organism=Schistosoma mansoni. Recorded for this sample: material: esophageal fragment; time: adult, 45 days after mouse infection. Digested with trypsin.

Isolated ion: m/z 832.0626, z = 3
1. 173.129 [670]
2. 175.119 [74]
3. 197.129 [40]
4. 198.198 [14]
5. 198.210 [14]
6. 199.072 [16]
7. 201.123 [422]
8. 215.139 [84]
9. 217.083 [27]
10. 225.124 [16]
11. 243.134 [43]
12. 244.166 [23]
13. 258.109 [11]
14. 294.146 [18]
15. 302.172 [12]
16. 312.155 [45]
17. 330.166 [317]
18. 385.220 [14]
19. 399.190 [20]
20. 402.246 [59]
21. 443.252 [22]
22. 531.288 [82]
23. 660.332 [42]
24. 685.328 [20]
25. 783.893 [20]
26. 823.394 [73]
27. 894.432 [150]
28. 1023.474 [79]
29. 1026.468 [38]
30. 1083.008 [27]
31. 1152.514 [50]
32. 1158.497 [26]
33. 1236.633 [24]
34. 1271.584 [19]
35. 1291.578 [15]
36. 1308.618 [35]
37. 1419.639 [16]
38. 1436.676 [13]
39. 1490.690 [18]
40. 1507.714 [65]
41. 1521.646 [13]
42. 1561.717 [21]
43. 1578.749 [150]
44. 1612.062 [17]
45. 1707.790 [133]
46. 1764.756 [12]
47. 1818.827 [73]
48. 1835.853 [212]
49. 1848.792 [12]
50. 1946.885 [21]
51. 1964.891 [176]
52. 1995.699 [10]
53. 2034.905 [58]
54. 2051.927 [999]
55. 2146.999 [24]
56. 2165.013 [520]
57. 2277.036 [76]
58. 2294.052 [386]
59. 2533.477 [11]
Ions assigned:
mz,ion
173.129,a2
175.119,y1
199.072,internal SE-H2O
201.123,b2
215.139,internal LE-CO
217.083,internal SE
225.124,internal LE-H2O
243.134,internal LE
258.109,internal EQ
302.172,a3
312.155,b3-H2O
330.166,b3
385.220,y3-NH3
402.246,y3
443.252,b4
531.288,y4
660.332,y5
823.394,y6
894.432,y7
1023.474,y8
1026.468,y17^2
1083.008,y18^2
1152.514,y9
1308.618,y10
1419.639,y11-NH3
1436.676,y11
1490.690,y12-NH3
1507.714,y12
1561.717,y13-NH3
1578.749,y13
1707.790,y14
1818.827,y15-NH3
1835.853,y15
1964.891,y16
2034.905,y17-NH3
2051.927,y17
2146.999,y18-H2O
2165.013,y18
2277.036,y19-NH3
2294.052,y19
Possible sequences: {"SLEISEQEAAQREEAYEENIR": "almost certain"}
Mods: none | Share of listed intensity explained: 94% | Cleavages seen: 18 of 20 | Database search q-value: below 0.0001 | Observed mass: 2493.166 Da